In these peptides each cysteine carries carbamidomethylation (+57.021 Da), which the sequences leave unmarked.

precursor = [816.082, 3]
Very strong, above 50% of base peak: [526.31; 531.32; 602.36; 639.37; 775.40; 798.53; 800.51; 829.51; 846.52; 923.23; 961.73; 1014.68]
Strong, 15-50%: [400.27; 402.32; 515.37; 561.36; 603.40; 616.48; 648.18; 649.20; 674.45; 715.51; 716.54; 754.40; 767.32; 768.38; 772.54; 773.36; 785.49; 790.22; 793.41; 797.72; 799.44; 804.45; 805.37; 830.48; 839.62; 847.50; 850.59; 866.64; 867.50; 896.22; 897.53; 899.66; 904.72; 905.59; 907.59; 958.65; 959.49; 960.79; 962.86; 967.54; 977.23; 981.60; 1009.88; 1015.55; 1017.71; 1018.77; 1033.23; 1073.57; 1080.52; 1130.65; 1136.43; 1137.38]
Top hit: ADILLLDNIDSFTWNLADQLR
Confidence: very likely
Could also be: none close
PTMs: none
Chemical formula: C110H172N28O35
Explained intensity: 34%
Bond coverage: 13 of 20
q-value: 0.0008
Neutral mass: 2445.224 Da
Order taken from the database: A1-D2, D10-T13, D18-Q19, L20-R21
Peak labels:
526.31,b5
531.32,y4
602.36,y5
603.40,y5 13C
639.37,b6
715.51,y6
754.40,b7
790.22,y13^2
829.51,y7
830.48,y7 13C
866.64,b15^2
904.72,y15^2
923.23,b16^2
958.65,b17^2
981.60,b9
1015.55,y8
1017.71,y17^2
1080.52,b19^2
1130.65,y19^2

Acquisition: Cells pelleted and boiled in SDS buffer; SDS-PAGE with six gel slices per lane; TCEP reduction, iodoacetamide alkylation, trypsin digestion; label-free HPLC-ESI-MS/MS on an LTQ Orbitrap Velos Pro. Proteins were cut into peptides with trypsin. Analysis was carried out on LTQ Orbitrap Velos. Fragment m/z values are accurate only to about 0.5.